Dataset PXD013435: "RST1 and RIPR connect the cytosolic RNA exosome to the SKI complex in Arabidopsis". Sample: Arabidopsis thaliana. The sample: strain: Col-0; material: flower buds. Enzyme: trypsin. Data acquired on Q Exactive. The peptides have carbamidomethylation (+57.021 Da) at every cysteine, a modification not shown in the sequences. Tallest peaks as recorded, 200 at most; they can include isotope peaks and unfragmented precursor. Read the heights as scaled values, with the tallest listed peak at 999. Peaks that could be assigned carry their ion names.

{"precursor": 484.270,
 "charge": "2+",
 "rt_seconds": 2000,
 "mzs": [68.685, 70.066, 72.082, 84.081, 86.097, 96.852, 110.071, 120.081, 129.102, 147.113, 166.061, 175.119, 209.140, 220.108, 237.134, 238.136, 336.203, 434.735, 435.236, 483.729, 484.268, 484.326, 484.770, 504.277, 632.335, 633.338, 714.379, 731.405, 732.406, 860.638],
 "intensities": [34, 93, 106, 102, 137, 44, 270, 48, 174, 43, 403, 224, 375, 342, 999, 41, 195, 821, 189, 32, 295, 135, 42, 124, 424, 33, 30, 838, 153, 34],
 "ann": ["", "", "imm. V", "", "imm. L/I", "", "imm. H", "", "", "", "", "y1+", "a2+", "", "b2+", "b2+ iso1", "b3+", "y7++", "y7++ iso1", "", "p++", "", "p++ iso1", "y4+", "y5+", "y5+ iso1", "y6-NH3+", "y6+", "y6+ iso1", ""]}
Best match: VHVQSIER [0.99]
Modifications: none
Calculated monoisotopic mass: 966.5247 Da